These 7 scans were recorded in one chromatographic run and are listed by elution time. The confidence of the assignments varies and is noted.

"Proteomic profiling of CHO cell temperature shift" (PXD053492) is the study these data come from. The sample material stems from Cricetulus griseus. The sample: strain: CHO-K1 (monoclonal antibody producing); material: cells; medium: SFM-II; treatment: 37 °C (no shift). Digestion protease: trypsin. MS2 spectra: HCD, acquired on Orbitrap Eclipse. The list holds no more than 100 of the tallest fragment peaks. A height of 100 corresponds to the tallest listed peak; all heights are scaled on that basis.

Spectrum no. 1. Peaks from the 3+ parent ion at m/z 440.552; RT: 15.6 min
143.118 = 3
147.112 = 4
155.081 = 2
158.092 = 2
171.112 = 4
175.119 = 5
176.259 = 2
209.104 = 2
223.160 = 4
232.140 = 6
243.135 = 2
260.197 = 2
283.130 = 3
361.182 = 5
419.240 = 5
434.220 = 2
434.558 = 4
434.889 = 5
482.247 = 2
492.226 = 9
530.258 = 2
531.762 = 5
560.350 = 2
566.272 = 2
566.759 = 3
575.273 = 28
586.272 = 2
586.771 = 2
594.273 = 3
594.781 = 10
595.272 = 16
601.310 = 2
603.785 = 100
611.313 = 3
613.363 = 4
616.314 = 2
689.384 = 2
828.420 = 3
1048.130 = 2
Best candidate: not identified

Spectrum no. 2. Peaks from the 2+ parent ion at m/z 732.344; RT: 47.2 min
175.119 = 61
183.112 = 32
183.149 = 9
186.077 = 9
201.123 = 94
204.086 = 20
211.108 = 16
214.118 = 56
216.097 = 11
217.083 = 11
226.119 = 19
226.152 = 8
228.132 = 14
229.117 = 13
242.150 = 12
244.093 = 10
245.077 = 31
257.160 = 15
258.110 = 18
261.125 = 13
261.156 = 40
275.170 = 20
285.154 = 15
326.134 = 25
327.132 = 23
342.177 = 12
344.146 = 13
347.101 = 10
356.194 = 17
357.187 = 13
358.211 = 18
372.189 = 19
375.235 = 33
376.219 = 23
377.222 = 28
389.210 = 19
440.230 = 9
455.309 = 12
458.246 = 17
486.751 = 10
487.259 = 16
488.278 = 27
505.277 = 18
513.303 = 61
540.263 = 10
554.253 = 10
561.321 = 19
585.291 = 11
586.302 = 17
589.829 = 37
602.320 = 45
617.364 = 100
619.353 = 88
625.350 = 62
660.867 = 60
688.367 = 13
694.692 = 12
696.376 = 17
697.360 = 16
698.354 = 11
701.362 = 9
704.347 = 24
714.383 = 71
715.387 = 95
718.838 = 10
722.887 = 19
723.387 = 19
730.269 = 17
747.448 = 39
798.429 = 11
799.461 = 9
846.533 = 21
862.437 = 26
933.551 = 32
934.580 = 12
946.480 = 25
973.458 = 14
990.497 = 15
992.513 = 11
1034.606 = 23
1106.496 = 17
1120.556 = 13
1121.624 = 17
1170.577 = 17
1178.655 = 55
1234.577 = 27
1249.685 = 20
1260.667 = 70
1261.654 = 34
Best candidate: unidentified

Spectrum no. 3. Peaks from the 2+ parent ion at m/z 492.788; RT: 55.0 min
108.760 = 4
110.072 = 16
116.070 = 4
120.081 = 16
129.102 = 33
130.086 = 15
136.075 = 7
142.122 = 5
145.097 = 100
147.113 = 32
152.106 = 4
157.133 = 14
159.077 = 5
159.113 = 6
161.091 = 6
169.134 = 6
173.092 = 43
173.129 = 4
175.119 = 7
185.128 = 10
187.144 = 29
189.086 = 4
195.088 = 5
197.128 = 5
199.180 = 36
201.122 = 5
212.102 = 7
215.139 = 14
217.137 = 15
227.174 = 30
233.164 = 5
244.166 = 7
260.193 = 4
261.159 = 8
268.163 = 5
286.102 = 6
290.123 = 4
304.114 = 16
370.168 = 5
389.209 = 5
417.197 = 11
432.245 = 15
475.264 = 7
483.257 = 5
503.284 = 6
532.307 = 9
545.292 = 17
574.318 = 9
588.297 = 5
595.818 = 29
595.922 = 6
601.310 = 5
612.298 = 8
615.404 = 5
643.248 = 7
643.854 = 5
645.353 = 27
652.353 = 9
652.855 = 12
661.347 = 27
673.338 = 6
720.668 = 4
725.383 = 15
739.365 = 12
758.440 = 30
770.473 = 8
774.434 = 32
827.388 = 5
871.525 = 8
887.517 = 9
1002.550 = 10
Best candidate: no peptide assigned
Part of the spectrum fits: TALTSDILEEQKK (3+), giving y1 147.113, b2 173.092, y4 532.307, y5 661.347, y6 774.434, y7 887.517, y8 1002.550

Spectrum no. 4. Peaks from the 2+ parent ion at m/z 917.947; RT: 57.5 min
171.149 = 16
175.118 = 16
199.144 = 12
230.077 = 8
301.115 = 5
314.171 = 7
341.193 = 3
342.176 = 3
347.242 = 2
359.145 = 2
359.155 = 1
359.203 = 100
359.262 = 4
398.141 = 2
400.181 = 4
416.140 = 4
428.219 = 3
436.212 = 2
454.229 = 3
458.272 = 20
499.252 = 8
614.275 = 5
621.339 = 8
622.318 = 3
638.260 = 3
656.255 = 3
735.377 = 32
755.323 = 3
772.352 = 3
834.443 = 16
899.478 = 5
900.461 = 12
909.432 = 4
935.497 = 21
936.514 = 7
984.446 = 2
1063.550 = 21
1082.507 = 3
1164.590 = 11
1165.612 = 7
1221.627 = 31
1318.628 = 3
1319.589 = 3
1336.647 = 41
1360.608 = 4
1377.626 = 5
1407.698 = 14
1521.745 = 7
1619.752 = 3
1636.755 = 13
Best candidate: not identified

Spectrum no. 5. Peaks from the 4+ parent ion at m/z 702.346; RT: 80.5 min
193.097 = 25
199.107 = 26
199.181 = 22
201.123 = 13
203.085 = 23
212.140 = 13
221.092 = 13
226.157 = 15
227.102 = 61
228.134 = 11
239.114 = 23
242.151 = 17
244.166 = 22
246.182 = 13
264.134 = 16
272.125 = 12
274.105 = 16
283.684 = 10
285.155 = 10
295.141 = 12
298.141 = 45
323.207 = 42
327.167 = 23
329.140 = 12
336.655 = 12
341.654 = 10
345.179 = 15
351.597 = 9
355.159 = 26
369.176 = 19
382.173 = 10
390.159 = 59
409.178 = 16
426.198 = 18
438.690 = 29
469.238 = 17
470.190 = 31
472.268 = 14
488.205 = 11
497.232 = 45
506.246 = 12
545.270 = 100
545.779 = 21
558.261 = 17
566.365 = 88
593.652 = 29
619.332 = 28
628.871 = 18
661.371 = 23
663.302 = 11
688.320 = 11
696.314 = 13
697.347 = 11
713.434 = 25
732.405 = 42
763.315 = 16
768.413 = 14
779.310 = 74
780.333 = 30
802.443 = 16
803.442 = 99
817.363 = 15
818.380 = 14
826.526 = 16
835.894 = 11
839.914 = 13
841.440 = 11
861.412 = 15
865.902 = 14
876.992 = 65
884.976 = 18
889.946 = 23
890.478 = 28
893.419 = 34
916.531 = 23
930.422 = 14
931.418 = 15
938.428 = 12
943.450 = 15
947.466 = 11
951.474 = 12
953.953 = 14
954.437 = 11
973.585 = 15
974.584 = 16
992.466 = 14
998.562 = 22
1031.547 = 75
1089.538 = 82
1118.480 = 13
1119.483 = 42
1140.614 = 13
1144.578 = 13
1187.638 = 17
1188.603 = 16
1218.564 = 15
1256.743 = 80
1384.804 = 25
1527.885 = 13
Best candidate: unknown

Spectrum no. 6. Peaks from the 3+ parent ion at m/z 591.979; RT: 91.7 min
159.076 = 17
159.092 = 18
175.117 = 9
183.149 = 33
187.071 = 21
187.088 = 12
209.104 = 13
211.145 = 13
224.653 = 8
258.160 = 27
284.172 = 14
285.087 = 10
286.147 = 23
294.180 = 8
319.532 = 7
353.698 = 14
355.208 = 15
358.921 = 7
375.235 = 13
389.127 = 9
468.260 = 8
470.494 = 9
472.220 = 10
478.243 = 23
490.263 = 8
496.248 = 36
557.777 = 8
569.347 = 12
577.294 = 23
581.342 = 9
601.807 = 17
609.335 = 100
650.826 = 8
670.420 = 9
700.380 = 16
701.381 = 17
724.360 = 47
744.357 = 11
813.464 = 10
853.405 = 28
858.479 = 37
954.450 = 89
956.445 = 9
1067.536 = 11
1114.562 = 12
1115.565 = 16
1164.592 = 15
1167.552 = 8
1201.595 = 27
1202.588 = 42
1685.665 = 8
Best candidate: no confident match
Part of the spectrum fits: HASSILPITEFSDISR (3+), giving y1 175.117, b2 209.104, y3 375.235, y4 490.263, b5 496.248, y5 577.294, b6 609.335, y6 724.360, y7 853.405, y8 954.450, y9 1067.536, y10 1164.592

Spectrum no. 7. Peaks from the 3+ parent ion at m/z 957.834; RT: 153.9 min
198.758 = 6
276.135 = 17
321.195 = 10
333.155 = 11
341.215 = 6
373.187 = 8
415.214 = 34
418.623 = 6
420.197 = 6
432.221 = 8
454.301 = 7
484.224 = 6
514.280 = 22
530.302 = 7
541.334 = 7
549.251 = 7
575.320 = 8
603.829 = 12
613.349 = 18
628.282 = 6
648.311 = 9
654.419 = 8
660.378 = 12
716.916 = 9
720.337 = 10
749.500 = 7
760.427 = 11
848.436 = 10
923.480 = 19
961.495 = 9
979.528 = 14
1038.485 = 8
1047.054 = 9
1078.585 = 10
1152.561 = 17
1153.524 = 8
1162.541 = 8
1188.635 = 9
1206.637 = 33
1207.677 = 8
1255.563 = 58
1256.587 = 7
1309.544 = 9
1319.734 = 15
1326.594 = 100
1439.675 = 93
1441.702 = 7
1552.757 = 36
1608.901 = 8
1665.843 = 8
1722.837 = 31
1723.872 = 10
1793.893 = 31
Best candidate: not identified